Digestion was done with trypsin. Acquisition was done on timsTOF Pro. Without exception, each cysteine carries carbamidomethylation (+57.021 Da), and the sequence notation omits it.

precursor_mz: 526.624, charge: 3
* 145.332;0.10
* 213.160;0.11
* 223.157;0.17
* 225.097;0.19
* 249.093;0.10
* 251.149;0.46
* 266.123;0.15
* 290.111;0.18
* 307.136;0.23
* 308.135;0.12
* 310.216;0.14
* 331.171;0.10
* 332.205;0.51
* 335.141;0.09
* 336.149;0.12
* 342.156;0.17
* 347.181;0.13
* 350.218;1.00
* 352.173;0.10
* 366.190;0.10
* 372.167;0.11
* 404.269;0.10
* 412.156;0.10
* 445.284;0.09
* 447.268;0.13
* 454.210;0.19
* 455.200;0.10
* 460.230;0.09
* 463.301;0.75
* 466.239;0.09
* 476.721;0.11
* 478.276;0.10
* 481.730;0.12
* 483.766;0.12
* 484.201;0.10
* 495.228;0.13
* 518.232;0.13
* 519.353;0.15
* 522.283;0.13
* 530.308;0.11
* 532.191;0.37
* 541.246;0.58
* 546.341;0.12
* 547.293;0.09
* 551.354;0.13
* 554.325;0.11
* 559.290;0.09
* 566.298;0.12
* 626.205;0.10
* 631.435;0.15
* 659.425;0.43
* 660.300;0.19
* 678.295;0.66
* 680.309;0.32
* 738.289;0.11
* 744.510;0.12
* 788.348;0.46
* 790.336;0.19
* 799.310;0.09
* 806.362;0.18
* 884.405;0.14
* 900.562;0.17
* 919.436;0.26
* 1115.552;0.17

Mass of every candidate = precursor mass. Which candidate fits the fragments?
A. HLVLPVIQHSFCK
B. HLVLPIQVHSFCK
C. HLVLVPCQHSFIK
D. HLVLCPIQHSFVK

A, i.e. HLVLPVIQHSFCK. b and y ions that find a matching peak: 12 for A, 8 for B, 7 for C and 5 for D.

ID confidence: 0.99
Matched peaks: {"int LV": 213.160, "a2": 223.157, "int HS": 225.097, "b2": 251.149, "int QH": 266.123, "b3-18": 332.205, "b3": 350.218, "int HSF": 372.167, "b4-18": 445.284, "y3": 454.210, "y7^2": 460.230, "b4": 463.301, "int IQHS": 466.239, "int VIQH": 478.276, "int HSFC": 532.191, "y4": 541.246, "b10-17^2": 554.325, "b6": 659.425, "y5-18": 660.300, "y5": 678.295, "y6-18": 788.348, "y6": 806.362, "b8": 900.562, "y7": 919.436, "y9": 1115.552}